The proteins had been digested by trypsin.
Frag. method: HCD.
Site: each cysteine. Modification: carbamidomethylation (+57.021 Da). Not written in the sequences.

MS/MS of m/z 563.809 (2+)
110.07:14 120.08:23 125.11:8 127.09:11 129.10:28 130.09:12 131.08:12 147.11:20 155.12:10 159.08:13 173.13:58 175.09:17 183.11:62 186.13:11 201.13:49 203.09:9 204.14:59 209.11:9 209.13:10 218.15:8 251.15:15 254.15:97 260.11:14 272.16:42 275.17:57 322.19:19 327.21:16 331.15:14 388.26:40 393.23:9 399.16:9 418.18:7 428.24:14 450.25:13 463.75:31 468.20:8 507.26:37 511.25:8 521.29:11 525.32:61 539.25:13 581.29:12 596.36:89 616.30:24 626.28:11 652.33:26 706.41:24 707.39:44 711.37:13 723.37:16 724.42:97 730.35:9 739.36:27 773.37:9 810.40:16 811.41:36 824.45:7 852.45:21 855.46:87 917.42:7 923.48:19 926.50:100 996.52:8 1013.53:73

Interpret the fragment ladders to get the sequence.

The precursor at m/z 563.809, charge 2+, has a neutral mass of 1125.603 Da.

The y series is read from the C-terminus and starts from water plus a proton (19.018):
y1 147.11: +128.09 = K
y2 204.14: +57.03 = G
y3 275.17: +71.03 = A
y4 388.26: +113.09 = L/I
y5 525.32: +137.06 = H
y6 596.36: +71.04 = A
y7 724.42: +128.06 = Q
y8 855.46: +131.04 = M
y9 926.50: +71.04 = A
y10 1013.53: +87.03 = S
Whole peptide (MH+) minus the last y ion: 113.08 = L/I

b ions in order from the N-terminus, measured from a proton (1.007):
b2 201.13: +200.12 = a gap, perhaps L/I + S, or T + V
b3 272.16: +71.03 = A
b? 739.36: +467.20 = residues left unassigned
b? 852.45: +113.09 = L/I
b? 923.48: +71.03 = A
Interval from the last b ion to the full peptide (MH+ less H2O): 185.12 = a gap, perhaps G + K

The peptide matched here is LSAMQAHLAGK; its mass is calculated as 1125.596 Da. The steps do not tell L from I, so the letters chosen there are not shown by the ladders.

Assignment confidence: high, 99%
Ion assignments: 147.11 y1 | 204.14 y2 | 275.17 y3 | 388.26 y4 | 525.32 y5 | 596.36 y6 | 724.42 y7 | 855.46 y8 | 428.24 y8^2+ | 926.50 y9 | 463.75 y9^2+ | 1013.53 y10 | 507.26 y10^2+ | 201.13 b2 | 272.16 b3 | 739.36 b7 | 852.45 b8 | 923.48 b9 | 129.10 y1-H2O | 130.09 y1-NH3 | 186.13 y2-H2O | 707.39 y7-NH3 | 183.11 b2-H2O | 254.15 b3-H2O | 173.13 a2 | 711.37 a7 | 824.45 a8 | 131.08 SA-CO internal | 159.08 SA internal | 175.09 AM-CO internal | 203.09 AM internal | 209.11 AH internal | 251.15 HL internal | 260.11 MQ internal | 322.19 AHL internal | 331.15 AMQ internal | 393.23 AHLA internal | 418.18 SAMQ internal | 450.25 QAHL internal | 468.20 MQAH internal | 110.07 Imm-H